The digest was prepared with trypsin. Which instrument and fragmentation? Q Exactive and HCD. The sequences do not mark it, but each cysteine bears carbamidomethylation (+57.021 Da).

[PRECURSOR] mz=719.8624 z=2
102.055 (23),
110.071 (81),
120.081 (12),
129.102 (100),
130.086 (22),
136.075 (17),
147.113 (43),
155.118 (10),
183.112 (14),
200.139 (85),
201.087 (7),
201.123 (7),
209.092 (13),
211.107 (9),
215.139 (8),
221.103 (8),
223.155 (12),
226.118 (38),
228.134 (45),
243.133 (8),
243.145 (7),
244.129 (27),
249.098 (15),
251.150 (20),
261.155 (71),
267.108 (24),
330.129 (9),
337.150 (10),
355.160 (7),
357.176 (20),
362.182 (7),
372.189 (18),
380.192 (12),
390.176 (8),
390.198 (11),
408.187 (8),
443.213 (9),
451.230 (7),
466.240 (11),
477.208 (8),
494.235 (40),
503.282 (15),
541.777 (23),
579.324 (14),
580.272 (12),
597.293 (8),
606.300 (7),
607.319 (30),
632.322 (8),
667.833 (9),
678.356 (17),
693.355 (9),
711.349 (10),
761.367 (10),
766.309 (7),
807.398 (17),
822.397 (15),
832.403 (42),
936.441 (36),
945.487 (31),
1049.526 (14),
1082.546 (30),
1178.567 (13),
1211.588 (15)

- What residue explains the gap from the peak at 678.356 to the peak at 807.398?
  Measured gap 129.042 versus residue mass 129.043: a match to glutamate (E).

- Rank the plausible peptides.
  NLEHLAEELENK [firm]

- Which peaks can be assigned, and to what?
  {"102.055": "E immonium", "110.071": "H immonium", "129.102": "y1-18", "130.086": "y1-17", "147.113": "y1", "200.139": "a2", "201.087": "int AE", "211.107": "b2-17", "215.139": "int LE-28", "223.155": "int HL-28", "228.134": "b2", "243.133": "int LE", "243.145": "y2-18", "244.129": "y2-17", "249.098": "int EH-18", "251.150": "int HL", "261.155": "y2", "267.108": "int EH", "330.129": "int AEE", "357.176": "b3", "362.182": "int LEH-18", "372.189": "y3-18", "380.192": "int LEH", "390.198": "y3", "443.213": "int LAEE", "451.230": "int EHLA", "466.240": "a4", "477.208": "b4-17", "494.235": "b4", "503.282": "y4", "541.777": "y9(2+)", "579.324": "a5", "597.293": "y10-18(2+)", "606.300": "y10(2+)", "607.319": "b5", "632.322": "y5", "678.356": "b6", "711.349": "prec-17(2+)", "761.367": "y6", "807.398": "b7", "832.403": "y7", "936.441": "b8", "945.487": "y8", "1049.526": "b9", "1082.546": "y9", "1178.567": "b10", "1211.588": "y10"}

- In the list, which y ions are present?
  y1, y2, y3, y4, y5, y6, y7, y8, y9 and y10.

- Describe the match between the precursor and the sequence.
  Since the calculated m/z is 719.8623, the error works out to +0.2 ppm.